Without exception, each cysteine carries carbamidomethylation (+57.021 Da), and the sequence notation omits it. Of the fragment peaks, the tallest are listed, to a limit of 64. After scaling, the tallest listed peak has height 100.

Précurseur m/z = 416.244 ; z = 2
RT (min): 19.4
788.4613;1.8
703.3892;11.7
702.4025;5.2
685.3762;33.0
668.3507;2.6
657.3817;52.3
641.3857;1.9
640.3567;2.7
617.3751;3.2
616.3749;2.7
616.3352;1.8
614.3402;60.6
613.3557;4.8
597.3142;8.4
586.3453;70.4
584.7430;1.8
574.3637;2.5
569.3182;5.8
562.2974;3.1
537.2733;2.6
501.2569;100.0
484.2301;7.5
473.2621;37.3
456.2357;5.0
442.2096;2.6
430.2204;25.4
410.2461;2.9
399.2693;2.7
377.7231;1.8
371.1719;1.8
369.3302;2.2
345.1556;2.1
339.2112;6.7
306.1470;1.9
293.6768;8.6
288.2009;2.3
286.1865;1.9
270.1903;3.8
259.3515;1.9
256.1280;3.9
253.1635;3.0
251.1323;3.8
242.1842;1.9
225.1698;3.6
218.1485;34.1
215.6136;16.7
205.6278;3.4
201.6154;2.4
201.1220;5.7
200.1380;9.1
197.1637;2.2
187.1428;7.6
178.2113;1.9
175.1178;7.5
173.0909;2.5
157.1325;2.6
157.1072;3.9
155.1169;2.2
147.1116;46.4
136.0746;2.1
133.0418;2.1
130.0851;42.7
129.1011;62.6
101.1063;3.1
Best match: RICAIAK - 99%
Modifications: only the fixed ones
Calculated monoisotopic mass: 830.4796 Da
Intensity explained: 80%
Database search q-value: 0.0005
Organism: Flavobacterium johnsoniae
Neutral mass: 830.473 Da
Order not shown by the fragments: R1-I2
Fragment annotation: imm K (101.11); y1-18 (129.10); y1-17 (130.09); imm C(cam) (133.04); y1 (147.11); y2-18 (200.14); y2-17 (201.12); y2 (218.15); b4^2 (251.13); b2-17 (253.16); b2 (270.19); int ICA (345.16); b3 (430.22); a4 (473.26); b4-17 (484.23); b4 (501.26); y5 (562.30); a5 (586.35); b5-17 (597.31); b5 (614.34); a6 (657.38); b6-17 (668.35); b6 (685.38)

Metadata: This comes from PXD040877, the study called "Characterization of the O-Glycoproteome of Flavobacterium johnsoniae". The origin of the sample is Flavobacterium johnsoniae UW101. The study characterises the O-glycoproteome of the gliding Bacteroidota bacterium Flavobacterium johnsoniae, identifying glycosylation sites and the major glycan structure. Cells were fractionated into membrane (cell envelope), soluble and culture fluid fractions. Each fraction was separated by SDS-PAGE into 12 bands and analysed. The sample: strain: UW101; material: soluble fraction; extract: SDS-PAGE gel bands, trypsin digest. The peptides come from proteins digested with trypsin. The mass spectrometer used for acquisition was Orbitrap Fusion Lumos.